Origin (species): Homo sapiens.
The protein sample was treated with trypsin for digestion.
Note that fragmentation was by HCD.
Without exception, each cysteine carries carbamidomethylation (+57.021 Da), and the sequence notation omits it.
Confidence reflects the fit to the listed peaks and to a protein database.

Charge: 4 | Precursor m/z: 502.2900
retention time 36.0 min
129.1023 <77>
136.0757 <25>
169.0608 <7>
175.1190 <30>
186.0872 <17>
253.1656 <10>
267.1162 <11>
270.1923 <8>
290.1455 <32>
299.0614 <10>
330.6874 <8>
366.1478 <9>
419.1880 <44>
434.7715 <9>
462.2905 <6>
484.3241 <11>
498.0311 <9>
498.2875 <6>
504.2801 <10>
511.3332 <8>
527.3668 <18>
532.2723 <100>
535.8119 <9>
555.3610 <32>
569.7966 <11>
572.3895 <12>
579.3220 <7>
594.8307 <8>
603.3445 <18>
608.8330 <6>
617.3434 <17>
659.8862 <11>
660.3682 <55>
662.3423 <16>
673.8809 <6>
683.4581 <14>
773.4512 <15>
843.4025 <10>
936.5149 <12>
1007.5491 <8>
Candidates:
1. LRITAKGQMAYIKLEDR (confidence 0.90)
PTMs: none
Molecular formula: C88H152N26O25S
Calculated monoisotopic mass: 2005.1143 Da
Error: +8.3 ppm
Matched intensity: 74%
Bond coverage: 13 of 16
Species: Homo sapiens
Residues the ladder does not order: L1-R2, I3-T4, G7-Q8
Assigned peaks: 136.0757 (imm(Y)); 175.1190 (y1); 186.0872 (internal GQ); 253.1656 (b2-NH3); 270.1923 (b2); 290.1455 (y2); 330.6874 (y5²⁺); 366.1478 (internal MAY); 419.1880 (y3); 434.7715 (b8²⁺); 484.3241 (b4); 498.0311 (prec-NH3⁴⁺); 504.2801 (y8²⁺); 527.3668 (a5); 532.2723 (y4); 535.8119 (b10²⁺); 555.3610 (b5); 569.7966 (y9²⁺); 608.8330 (b11-NH3²⁺); 617.3434 (b11²⁺); 660.3682 (y5); 662.3423 (y11²⁺); 673.8809 (b12²⁺); 683.4581 (b6); 773.4512 (y6); 936.5149 (y7); 1007.5491 (y8)